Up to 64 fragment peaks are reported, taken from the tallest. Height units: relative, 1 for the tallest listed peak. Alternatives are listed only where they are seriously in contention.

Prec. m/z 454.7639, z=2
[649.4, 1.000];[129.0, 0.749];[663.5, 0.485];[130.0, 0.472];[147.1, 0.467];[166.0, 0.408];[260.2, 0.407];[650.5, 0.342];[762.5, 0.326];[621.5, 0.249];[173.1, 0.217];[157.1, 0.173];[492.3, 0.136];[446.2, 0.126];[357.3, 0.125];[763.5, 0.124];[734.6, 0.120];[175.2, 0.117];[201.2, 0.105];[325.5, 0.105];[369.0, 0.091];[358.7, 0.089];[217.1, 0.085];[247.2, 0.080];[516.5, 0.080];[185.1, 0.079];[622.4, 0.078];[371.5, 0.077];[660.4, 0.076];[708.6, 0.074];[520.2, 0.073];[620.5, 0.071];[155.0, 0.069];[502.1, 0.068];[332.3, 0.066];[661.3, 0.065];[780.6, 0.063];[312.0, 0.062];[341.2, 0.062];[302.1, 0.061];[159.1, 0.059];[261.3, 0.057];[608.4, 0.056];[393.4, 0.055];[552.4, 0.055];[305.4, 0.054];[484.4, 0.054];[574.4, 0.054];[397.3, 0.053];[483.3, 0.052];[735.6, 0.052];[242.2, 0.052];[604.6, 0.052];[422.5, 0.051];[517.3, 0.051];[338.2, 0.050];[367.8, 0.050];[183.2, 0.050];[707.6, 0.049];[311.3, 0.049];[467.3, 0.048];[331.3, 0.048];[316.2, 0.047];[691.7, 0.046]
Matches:
1. SLRYELK, very strong, 98%
Formula: C41H69N11O12
Precursor mass error: +0.6 ppm
Explained intensity: 51%
Precursor neutral mass: 907.513 Da
Peak identities: 147.1 is y1 | 260.2 is y2 | 552.4 is y4 | 708.6 is y5 | 201.2 is b2 | 357.3 is b3 | 520.2 is b4 | 649.4 is b5 | 325.5 is b5++ | 762.5 is b6 | 129.0 is y1-H2O | 183.2 is b2-H2O | 173.1 is a2 | 492.3 is a4 | 621.5 is a5 | 650.5 is b5 isotope | 763.5 is b6 isotope

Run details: Sample: Methylorubrum extorquens PA1. Sample conditions: strain: PA1; material: bacterial cells. The digestion used trypsin. Note that the data were acquired on Orbitrap Fusion with HCD fragmentation. MS2 resolution: low (0.5 m/z tolerance).